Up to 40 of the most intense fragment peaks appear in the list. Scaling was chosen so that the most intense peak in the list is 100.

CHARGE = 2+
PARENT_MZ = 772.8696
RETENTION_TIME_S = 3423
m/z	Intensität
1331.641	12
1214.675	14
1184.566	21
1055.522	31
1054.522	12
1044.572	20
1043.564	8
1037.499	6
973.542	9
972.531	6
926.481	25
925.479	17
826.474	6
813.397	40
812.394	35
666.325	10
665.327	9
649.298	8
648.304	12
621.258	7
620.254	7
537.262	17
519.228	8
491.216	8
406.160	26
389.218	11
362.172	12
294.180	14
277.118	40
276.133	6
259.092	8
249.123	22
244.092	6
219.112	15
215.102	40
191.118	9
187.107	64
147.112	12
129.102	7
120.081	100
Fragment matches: y1 = 147.112, y2 = 294.180, y4 = 537.262, y5 = 665.327, y6 = 812.394, y7 = 925.479, y8 = 1054.522, b2 = 215.102, b3 = 362.172, b4 = 491.216, b5 = 620.254, y1-H2O = 129.102, y5-NH3 = 648.304, y8-NH3 = 1037.499, a2 = 187.107, int NE = 244.092, int FE-CO = 249.123, int EE = 259.092, int FQ = 276.133, int FE = 277.118, int IFQ = 389.218, int FEE = 406.160, immonium F = 120.081
Possible identities:
#1 DVFEEIFQNEFK [0.99]
Mods: none; Mass error: +3.3 ppm; Matched intensity: 67%; Bond coverage: 9 of 11; Protein: Isocitrate dehydrogenase [NADP] (RAM_04255, A0A9R0U699); Position in protein: 225-236; Taxon: Amycolatopsis mediterranei; Observed mass: 1543.725 Da

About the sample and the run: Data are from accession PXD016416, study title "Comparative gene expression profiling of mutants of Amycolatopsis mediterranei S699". Species of origin: Amycolatopsis mediterranei S699. Sample details: material: cells. For digestion, trypsin was used. The data come from Q Exactive.